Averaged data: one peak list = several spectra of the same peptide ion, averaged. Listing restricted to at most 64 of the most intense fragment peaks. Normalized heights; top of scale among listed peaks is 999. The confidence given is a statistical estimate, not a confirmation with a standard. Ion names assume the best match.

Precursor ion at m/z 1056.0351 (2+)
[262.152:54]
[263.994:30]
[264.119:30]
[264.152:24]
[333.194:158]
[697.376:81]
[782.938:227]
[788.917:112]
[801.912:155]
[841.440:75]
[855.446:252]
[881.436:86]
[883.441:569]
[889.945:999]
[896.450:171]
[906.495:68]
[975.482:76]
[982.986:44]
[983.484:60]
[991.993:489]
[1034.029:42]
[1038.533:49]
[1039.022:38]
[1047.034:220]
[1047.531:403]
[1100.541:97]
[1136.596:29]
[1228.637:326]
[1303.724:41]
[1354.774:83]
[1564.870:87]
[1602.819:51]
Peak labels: 333.194 y2 | 697.376 b8 | 788.917 b16++ | 855.446 a10 | 881.436 b18-NH3++ | 883.441 b10 | 889.945 b18++ | 975.482 y8 | 982.986 b19++ | 983.484 b19++ isotope | 1047.034 precursor-H2O++ | 1047.531 precursor-NH3++ | 1136.596 b12 | 1228.637 y10
Candidates, best first:
- GNLAAGGRGEPRPLTESDWK (good)
Chemical formula: C90H143N29O30; Monoisotopic mass: 2110.0556 Da; Share of listed intensity explained: 65%; Protein: Glutathione synthetase (gshB, P04425); Position in protein: 234-253; Protein's organism: Escherichia coli

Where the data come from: Sample origin: Escherichia coli. Fragmentation was done with HCD.